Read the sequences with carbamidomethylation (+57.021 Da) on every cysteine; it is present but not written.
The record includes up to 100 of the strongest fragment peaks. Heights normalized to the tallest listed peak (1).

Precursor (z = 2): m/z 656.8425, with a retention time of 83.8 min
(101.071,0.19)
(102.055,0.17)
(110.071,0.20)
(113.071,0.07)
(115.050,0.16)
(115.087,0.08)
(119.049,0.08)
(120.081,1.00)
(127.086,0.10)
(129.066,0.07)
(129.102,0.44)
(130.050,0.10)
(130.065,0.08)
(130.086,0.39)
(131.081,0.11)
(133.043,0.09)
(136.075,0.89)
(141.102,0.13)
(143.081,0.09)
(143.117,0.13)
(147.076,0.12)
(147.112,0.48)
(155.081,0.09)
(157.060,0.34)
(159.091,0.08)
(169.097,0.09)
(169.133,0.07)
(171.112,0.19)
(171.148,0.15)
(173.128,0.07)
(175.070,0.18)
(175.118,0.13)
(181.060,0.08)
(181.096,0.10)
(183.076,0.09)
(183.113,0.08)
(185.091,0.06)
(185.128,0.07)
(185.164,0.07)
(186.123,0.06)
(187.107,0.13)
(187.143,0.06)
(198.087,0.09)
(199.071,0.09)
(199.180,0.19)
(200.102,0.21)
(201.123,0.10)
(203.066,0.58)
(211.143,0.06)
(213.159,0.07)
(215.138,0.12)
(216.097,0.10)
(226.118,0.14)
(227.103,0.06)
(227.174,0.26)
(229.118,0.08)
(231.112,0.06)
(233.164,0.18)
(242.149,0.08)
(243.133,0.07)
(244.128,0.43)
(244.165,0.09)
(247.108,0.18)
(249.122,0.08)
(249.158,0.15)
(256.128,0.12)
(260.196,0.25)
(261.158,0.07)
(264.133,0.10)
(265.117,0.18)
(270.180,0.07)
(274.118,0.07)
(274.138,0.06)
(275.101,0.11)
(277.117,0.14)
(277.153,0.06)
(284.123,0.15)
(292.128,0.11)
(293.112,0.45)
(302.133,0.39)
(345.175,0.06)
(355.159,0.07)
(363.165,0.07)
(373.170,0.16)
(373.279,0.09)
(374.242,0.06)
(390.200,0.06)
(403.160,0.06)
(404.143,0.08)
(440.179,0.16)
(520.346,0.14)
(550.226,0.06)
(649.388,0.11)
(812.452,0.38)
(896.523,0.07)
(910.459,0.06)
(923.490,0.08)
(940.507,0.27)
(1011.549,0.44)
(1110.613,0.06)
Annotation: 147.112: y1, 260.196: y2, 373.279: y3, 520.346: y4, 649.388: y5, 812.452: y6, 940.507: y7, 1011.549: y8, 1110.613: y9, 203.066: b2, 302.133: b3, 373.170: b4, 129.102: y1-H2O, 130.086: y1-NH3, 923.490: y7-NH3, 284.123: b3-H2O, 355.159: b4-H2O, 175.070: a2, 274.138: a3, 345.175: a4, 363.165: internal-AQY, 374.242: internal-FLL, 390.200: internal-EFL, 440.179: internal-YEF, 101.071: imm Q, 102.055: imm E, 120.081: imm F, 136.075: imm Y
Plausible peptides: {"SDVAQYEFLLK": "very strong"}
Formula: C61H93N13O19
Monoisotopic mass: 1311.6711 Da
Precursor error: -0.5 ppm
Explained intensity: 47%
Backbone bonds with an ion: 9 of 10
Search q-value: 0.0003
Measured neutral mass: 1311.670 Da
Order not shown by the fragments: S1-D2

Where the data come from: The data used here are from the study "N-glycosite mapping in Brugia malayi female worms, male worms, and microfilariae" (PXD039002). Sample origin: Brugia malayi. Recorded for this sample: material: microfilariae; time: microfilariae; treatment: PNGase F deglycosylation in 18O water; extract: total tryptic peptides (no enrichment). Proteins were cut into peptides with trypsin. The spectra come from Q Exactive, and fragmentation was by HCD.